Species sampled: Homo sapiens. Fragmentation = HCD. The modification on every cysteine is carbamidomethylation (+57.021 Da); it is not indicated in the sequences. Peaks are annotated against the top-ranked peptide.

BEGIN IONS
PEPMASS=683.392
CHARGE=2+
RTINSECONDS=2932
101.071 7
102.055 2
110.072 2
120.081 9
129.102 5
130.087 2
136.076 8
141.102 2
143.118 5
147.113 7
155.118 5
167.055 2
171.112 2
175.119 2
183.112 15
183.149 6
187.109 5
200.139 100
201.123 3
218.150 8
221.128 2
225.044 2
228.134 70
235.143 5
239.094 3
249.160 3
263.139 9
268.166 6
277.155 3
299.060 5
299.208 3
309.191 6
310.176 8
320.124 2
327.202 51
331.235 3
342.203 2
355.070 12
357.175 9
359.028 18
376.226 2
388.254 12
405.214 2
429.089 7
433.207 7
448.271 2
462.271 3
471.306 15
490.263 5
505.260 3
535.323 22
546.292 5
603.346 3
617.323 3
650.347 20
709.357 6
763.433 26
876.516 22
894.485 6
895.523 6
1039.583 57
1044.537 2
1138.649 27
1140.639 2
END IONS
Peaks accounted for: {"immonium F": 120.081, "y1-H2O+": 129.102, "y1-NH3+": 130.087, "immonium Y": 136.076, "GL-CO internal": 143.118, "y1+": 147.113, "GL internal": 171.112, "a2+": 200.139, "y2-NH3+": 201.123, "y2+": 218.150, "b2+": 228.134, "VY-CO internal": 235.143, "YI-CO internal": 249.160, "VY internal": 263.139, "YI internal": 277.155, "a3+": 299.208, "b3-H2O+": 309.191, "b3-NH3+": 310.176, "DFG internal": 320.124, "b3+": 327.202, "y3+": 331.235, "IID internal": 342.203, "y4+": 388.254, "IDFG internal": 433.207, "a4+": 462.271, "b4+": 490.263, "y5+": 535.323, "b5+": 603.346, "y6+": 650.347, "y7+": 763.433, "y8+": 876.516, "y9+": 1039.583, "y10+": 1138.649}
Assignment: NLVYIIDFGLAK
How sure: high
Calculated monoisotopic mass: 1364.7704 Da | Share of listed intensity explained: 76% | Backbone bonds with an ion: 10 of 11 | Neutral mass: 1364.769 Da | Residues the ladder does not order: N1-L2